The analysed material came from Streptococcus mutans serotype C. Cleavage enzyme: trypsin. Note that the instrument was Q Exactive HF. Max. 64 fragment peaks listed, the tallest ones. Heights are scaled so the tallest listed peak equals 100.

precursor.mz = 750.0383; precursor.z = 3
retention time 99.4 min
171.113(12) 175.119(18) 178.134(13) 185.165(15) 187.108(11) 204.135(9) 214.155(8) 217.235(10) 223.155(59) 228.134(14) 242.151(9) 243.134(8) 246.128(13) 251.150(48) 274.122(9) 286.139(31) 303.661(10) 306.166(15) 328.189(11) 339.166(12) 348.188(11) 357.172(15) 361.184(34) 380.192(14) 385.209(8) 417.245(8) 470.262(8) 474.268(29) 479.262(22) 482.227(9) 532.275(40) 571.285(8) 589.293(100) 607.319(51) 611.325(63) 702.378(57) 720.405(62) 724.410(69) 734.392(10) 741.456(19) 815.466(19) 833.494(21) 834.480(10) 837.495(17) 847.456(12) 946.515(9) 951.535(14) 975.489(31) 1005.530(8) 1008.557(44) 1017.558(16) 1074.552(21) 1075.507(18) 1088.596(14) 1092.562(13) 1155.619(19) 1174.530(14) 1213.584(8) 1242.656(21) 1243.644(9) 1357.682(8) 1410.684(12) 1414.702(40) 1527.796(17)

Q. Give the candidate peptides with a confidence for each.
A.
1. GIDVQFNEGDVVC[Carbamidomethyl]IIGPSGSGK, almost certain, 99%

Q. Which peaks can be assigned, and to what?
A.
b2	171.113
y2-NH3	187.108
y2	204.135
b3	286.139
internal-IDV	328.189
y4	348.188
b4	385.209
y6	532.275
y7-H2O	571.285
y7	589.293
y8	702.378
y9	815.466
y10	975.489
y11	1074.552
y12-H2O	1155.619
b11	1174.530
Likely co-fragmented peptide: HIEVQILGDSFGNIIHLGER (3+, m/z 749.73): y1 175.119, b2 251.150, y3 361.184, b3 380.192, y4 474.268, b4 479.262, b5 607.319, y5 611.325, b6 720.405, y6 724.410, b7 833.494, y7 837.495, y8 951.535, b9 1005.530, y9 1008.557, b10 1092.562, y11 1242.656, y12 1357.682, y13 1414.702, y14 1527.796